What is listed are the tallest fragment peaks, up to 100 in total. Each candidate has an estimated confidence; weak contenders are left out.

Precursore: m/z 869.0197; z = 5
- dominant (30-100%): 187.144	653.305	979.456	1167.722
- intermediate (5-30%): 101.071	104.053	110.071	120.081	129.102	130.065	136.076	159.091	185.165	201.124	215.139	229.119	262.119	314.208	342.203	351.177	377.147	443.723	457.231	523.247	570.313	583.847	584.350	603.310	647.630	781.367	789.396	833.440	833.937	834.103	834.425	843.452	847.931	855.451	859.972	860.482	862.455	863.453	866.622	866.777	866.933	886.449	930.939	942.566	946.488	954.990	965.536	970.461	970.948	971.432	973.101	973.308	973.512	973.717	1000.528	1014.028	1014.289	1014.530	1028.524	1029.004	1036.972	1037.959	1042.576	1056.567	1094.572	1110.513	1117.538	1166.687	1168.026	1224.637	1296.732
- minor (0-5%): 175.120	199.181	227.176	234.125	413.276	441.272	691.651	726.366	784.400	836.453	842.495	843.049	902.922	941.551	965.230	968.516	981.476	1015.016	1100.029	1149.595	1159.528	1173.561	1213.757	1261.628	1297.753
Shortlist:
* TIVEEGPDAIRELLEWGVNFDPGNQGEDYELAREGGHTK (prob. 90%)
Mods: none | Chemical formula: C189H286N52O66 | Monoisotopic mass: 4340.0622 Da | Precursor mass error: -0.0 ppm | Share of listed intensity explained: 42% | Bonds covered: 13 of 38 | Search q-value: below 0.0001 | Protein's organism: Akkermansia muciniphila | Neutral mass: 4340.062 Da | Stretches of unproven order: T1-I2, E4-P7, D8-E15, W16-G17, V18-N19, G23-Q25, G26-E30, R33-K39
Ions assigned: immonium Q at 101.071 | immonium H at 110.071 | immonium F at 120.081 | y1-H2O+ at 129.102 | immonium Y at 136.076 | immonium W at 159.091 | a2+ at 187.144 | b2+ at 215.139 | b3+ at 314.208 | int IVE at 342.203 | int NFD at 377.147 | y18+++ at 653.305 | y19+++ at 691.651 | b7+ at 726.366 | y14++ at 781.367 | y7+ at 784.400 | b15++ at 833.440 | b15++ iso1 at 833.937 | y8+ at 855.451 | y17++ at 930.939 | b17-NH3++ at 946.488 | b17++ at 954.990 | y9+ at 968.516 | y18-H2O++ at 970.461 | y18-NH3++ at 970.948 | y18++ at 979.456 | y19++ at 1036.972 | y20++ at 1110.513

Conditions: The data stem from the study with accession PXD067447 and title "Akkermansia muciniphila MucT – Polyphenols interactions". Species of origin: Akkermansia muciniphila ATCC BAA-835. Recorded for this sample: strain: MucT (ATCC BAA-835); material: cells; medium: basal medium; treatment: vehicle control; time: 21 h. Cleaved with trypsin. Instrument and fragmentation method: Orbitrap Exploris 480, HCD.